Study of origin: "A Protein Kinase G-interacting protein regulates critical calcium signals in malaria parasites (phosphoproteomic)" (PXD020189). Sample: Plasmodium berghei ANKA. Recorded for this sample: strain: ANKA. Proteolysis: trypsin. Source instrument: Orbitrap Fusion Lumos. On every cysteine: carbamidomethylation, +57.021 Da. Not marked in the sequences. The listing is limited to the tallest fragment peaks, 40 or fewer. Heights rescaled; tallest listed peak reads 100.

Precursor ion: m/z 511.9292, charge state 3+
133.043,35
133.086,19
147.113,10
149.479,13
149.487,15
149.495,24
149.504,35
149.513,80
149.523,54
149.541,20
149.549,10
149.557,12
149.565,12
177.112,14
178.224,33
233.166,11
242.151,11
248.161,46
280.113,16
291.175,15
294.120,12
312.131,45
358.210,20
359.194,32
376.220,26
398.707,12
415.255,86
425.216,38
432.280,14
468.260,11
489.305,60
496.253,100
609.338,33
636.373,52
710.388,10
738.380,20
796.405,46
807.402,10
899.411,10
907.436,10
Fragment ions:
mz,ion
133.043,imm(C(cam))
147.113,y1
242.151,internal LQ
248.161,y2
294.120,b3-18
312.131,b3
358.210,y3-18
359.194,y3-17
376.220,y3
398.707,y6^2+
425.216,b4
468.260,a5
489.305,y4
496.253,b5
609.338,b6
636.373,y5
710.388,a7
738.380,b7
796.405,y6
907.436,y7-18
Peptide call: SSHIALECFLQTK
Match probability: 99%
Alternatives: none found
PTMs: only the fixed ones
Calculated monoisotopic mass: 1532.7657 Da
Explained intensity: 56%
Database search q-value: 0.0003
From protein: ATP-dependent 6-phosphofructokinase, putative (PBANKA_0919900, A0A509AK36)
Location: 374-386
Protein's organism: Plasmodium berghei
Order taken from the database: S1-H3